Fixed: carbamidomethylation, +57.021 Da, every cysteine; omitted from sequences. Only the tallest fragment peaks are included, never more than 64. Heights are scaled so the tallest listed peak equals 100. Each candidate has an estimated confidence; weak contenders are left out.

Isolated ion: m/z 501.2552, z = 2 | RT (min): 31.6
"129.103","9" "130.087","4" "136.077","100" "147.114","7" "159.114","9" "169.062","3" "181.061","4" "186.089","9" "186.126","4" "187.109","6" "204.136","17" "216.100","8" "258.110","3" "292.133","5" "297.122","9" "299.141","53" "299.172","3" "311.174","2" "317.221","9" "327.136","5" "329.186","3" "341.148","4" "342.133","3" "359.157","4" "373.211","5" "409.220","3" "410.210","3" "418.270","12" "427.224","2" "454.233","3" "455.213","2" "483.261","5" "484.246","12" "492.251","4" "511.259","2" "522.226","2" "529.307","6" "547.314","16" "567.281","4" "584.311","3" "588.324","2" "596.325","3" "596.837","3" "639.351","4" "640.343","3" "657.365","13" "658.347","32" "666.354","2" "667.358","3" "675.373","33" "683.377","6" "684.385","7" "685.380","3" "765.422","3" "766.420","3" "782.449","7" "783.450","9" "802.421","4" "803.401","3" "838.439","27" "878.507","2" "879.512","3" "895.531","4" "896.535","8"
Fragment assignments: y1 = 147.114, y2 = 204.136, y3 = 317.221, y4 = 418.270, y5 = 547.314, y6 = 675.373, y7 = 838.439, b2 = 327.136, y1-H2O = 129.103, y1-NH3 = 130.087, y2-H2O = 186.126, y2-NH3 = 187.109, y5-H2O = 529.307, y6-H2O = 657.365, y6-NH3 = 658.347, y6-H2O^2+ = 329.186, a2 = 299.141, parent-H2O^2+ = 492.251, int. QE = 258.110, int. YQ = 292.133, int. QET-H2O = 341.148, int. QET = 359.157, int. YQET = 522.226, Y immonium = 136.077
Plausible peptides:
1) YYQETLGK, almost certain, 99%
PTMs: none; Monoisotopic mass: 1000.4866 Da; Precursor mass error: +9.3 ppm; Intensity explained: 68%; Residues whose order the peaks leave open: none

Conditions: The protein sample was treated with trypsin for digestion. Instrument and fragmentation method: Orbitrap Fusion Lumos, HCD.